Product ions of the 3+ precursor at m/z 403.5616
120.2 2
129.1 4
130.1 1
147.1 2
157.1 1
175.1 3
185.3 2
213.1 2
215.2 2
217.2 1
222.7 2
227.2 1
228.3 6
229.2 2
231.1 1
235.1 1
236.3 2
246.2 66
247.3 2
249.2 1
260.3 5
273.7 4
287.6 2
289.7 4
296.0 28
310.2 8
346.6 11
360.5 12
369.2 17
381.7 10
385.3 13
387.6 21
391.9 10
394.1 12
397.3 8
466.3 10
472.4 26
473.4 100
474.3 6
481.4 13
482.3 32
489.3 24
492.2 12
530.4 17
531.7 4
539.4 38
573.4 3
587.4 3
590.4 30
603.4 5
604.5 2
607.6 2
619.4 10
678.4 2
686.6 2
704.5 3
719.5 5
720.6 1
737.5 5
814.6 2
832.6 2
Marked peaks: 120.2 [immonium F]; 147.1 [y1]; 228.3 [y2-H2O]; 246.2 [y2]; 260.3 [b2]; 296.0 [y5++]; 310.2 [b5++]; 369.2 [y6++]; 466.3 [y8-H2O++]; 472.4 [b4]; 473.4 [b8-H2O++]; 482.3 [b8++]; 489.3 [y4]; 530.4 [y9-H2O++]; 539.4 [y9++]; 573.4 [y5-NH3]; 590.4 [y5]; 619.4 [b5]; 737.5 [y6]
ID: MKVIFTQDVK
Assignment confidence: 99%
Formula: C55H93N13O15S
Mass error: -0.4 ppm
Matched intensity: 68%
Bond coverage: 7 of 9
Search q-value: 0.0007
Protein match: Large ribosomal subunit protein bL9 (rplI, A6QD54)
Position in protein: 1-10
Organism: Staphylococcus aureus
Measured neutral mass: 1207.663 Da
Order not fixed by the main ion series: V3-I4, Q7-D8

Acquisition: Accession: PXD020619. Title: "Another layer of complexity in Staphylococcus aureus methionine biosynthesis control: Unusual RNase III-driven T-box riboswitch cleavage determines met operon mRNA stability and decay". The origin of the sample is Staphylococcus aureus subsp. aureus str. Newman. Sample details: strain: Newman; material: cells; medium: chemically defined medium without methionine; treatment: methionine addition after methionine deprivation; dose: 10 mM methionine. Enzymatic digestion was performed using trypsin. Fragment masses are of low resolution, good to about 0.5 m/z.